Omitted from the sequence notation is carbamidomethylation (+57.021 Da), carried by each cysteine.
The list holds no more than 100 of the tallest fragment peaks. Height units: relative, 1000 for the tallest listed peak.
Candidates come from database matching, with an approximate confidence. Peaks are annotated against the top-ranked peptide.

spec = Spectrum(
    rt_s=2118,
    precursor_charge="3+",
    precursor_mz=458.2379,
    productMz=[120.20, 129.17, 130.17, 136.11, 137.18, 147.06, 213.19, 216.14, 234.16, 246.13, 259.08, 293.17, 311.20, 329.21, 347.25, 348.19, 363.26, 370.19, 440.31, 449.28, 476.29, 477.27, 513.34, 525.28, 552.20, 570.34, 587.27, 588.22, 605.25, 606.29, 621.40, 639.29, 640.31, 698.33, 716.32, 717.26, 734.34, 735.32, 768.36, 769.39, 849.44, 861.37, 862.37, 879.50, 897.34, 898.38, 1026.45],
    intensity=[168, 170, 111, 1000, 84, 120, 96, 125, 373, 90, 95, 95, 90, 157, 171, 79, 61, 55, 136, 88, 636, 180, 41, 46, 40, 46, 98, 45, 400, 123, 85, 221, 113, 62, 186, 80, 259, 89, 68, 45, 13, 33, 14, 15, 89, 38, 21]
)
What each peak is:
y(1): 147.06
y(2): 234.16
y(3): 347.25
y(5): 605.25
y(6): 734.34
b(2): 216.14
b(3): 329.21
b(5): 639.29
b(6): 768.36
b(8): 1026.45
y(1)-H2O: 129.17
y(5)-H2O: 587.27
y(6)-H2O: 716.32
b(3)-H2O or b(5)-H2O^2+: 311.20
b(7)-H2O^2+ or y(7)-H2O^2+: 440.31
y(7)^2+ or b(7)^2+: 449.28
y(4) or b(4): 476.29
y(7) or b(7): 897.34
imm. F: 120.20
imm. Y: 136.11
y(5)-H2O iso1: 588.22
y(5) iso1: 606.29
b(5) iso1: 640.31
y(6)-H2O iso1: 717.26
y(6) iso1: 735.32
Proposed peptides: {"KSIFYEEEISK": 0.99}
Mods: none
Elemental formula: C63H97N13O21
Calculated mass: 1371.6922 Da
Precursor error: -0.2 ppm
Share of listed intensity explained: 78%
Bond coverage: 7 of 10
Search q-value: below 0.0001
Organism: Mus musculus
Observed mass: 1371.692 Da

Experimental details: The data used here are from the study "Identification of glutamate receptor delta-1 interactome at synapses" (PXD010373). Organism: Mus musculus. Sample conditions: strain: Swiss; material: brain synaptic membrane fraction; time: postnatal day 15; extract: immunoprecipitation, on-bead tryptic digest. Enzyme used for proteolysis: trypsin. Tandem mass spectra were obtained on Orbitrap Fusion Lumos by means of HCD fragmentation. MS2 resolution: low (0.5 m/z tolerance).